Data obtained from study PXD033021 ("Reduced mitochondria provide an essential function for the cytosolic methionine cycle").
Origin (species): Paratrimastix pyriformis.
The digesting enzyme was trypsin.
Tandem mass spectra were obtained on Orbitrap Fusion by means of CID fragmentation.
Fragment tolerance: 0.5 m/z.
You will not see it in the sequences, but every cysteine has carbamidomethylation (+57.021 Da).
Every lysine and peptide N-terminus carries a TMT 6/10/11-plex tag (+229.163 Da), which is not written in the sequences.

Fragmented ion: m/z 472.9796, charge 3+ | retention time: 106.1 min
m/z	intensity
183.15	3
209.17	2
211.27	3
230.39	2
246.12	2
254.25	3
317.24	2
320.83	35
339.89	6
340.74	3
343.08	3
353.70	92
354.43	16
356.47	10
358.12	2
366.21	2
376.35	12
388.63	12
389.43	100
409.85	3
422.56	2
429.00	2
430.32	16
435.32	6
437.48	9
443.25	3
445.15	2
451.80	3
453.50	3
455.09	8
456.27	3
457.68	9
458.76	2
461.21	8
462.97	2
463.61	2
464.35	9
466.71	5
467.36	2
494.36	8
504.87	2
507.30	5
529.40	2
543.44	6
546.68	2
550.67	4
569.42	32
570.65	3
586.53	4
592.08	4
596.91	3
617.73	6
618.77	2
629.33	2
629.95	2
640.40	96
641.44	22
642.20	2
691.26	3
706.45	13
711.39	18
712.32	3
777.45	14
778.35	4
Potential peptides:
1) LLLHAPLLAAR (very strong)
Modifications: only the fixed ones; Molecular formula: C64[13C]4H118N17[15N]O14; Calculated monoisotopic mass: 1415.9179 Da; Error: -0.7 ppm; Intensity explained: 70%; Bonds covered: 7 of 10; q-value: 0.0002; Species: Paratrimastix pyriformis; Residues whose order the peaks leave open: L1-L3, A10-R11
Ions assigned: b5++ = 389.43, y6 = 640.40, b4++ = 353.70, y6++ = 320.83, b3 = 569.42, y6 isotope = 641.44, y7 = 711.39, y4 = 430.32, b5 = 777.45, b4 = 706.45, y7++ = 356.47, b7++ = 494.36, y5 = 543.44, b5 isotope = 778.35, y7 isotope = 712.32, y3 = 317.24, y2 = 246.12